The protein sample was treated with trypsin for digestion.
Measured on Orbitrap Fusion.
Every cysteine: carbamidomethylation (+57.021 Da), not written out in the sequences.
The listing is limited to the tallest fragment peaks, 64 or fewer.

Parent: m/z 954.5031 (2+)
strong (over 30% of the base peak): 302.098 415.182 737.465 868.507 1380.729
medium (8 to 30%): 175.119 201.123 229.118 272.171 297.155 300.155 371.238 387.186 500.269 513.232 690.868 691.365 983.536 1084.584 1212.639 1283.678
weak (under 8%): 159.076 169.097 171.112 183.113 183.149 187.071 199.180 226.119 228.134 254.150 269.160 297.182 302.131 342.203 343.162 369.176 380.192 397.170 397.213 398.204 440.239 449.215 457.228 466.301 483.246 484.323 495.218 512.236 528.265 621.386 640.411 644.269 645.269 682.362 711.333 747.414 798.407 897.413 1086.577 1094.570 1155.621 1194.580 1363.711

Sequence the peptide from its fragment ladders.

Neutral precursor mass: 1906.992 Da, from m/z 954.5031 at charge 2+.

y ions read from the C-terminal end; the starting point is water plus a proton (19.018):
y1 175.119: +156.101 = R
y2 272.171: +97.052 = P
y3 371.238: +99.067 = V
y4 484.323: +113.085 = L/I
y 640.411: +156.088 = maybe R, or G + V; order not shown
y 737.465: +97.054 = P
y 868.507: +131.042 = M
y 983.536: +115.029 = D
y 1084.584: +101.048 = T
y 1155.621: +71.037 = A
y 1212.639: +57.018 = G
y 1283.678: +71.039 = A
y 1380.729: +97.051 = P
Gap between the last y ion and the whole peptide (MH+): 527.27 = an unread stretch

b series from the N-terminal end, starting value H+ (1.007):
b2 229.118: +228.111 = maybe D + L/I, or E + V, or M + P; order not shown
b3 300.155: +71.037 = A
b4 415.182: +115.027 = D
b5 528.265: +113.083 = L/I

What the steps support is <228.111>ADLPAGATDMP<156.088>LVPR; they leave the rest open. I and L are not distinguished.

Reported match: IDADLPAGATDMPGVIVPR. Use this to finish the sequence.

228.111 = ID (calculated 228.111)
156.088 = GV (calculated 156.090)
Total: 1906.982 Da calculated, 1906.992 Da from the precursor.

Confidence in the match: 0.90
Ions assigned: internal DA-CO 159.08, internal PA 169.10, y1 175.12, internal DA 187.07, a2 201.12, internal PAG 226.12, b2 229.12, internal PGV 254.15, y2 272.17, internal PAGA 297.16, b3 300.16, internal DAD 302.10, y3 371.24, a4 387.19, b4-H2O 397.17, internal PAGAT 398.20, b4 415.18, internal PGVIV 466.30, y4 484.32, a5 500.27, internal PAGATD 513.23, b5 528.27, y6 640.41, y14^2 690.87, y14^2+i 691.37, y7 737.47, y15^2 747.41, y8 868.51, y9 983.54, y10 1084.58, y11 1155.62, y12 1212.64, y13 1283.68, y14-NH3 1363.71, y14 1380.73